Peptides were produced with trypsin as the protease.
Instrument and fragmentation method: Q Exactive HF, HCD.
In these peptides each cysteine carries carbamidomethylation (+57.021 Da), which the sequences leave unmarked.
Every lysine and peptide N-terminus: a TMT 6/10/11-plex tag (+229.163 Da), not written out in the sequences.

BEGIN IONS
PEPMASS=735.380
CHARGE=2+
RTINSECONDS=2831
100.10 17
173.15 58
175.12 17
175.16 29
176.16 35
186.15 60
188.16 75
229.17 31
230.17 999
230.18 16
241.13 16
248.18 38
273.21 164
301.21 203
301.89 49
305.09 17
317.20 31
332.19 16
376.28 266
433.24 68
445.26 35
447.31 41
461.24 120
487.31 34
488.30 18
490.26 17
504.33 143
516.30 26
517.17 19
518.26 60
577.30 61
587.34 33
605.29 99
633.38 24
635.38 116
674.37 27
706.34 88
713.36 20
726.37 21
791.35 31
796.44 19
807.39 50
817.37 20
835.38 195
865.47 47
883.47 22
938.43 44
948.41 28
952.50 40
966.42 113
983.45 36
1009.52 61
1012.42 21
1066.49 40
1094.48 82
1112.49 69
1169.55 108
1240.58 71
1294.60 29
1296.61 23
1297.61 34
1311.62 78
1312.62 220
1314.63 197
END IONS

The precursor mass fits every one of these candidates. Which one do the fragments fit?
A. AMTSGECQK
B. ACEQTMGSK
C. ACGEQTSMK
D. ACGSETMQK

D, sequence ACGSETMQK. Matched b and y ions: 6 for A, 6 for B, 8 for C and 14 for D.

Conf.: 0.98
Peak assignments: whole tag (230.17) | a1+ (273.21) | b1+ (301.21) | internal CGS (305.09) | y1+ (376.28) | b2+ (461.24) | y2-NH3+ (487.31) | a3+ (490.26) | y2+ (504.33) | b3+ (518.26) | a4+ (577.30) | b4+ (605.29) | y3+ (635.38) | precursor-H2O++ (726.37) | a6+ (807.39) | b6-H2O+ (817.37) | b6+ (835.38) | y5+ (865.47) | a7+ (938.43) | b7-H2O+ (948.41) | y6+ (952.50) | b7+ (966.42) | y7+ (1009.52) | a8+ (1066.49) | b8+ (1094.48) | y8+ (1169.55)
Likely co-fragmented peptide: SQAASYGEAK [z=2] - b2+ (445.26) | y2+ (447.31) | b3+ (516.30) | b4+ (587.34) | y4+ (633.38) | b5+ (674.37) | y5+ (796.44) | y6+ (883.47)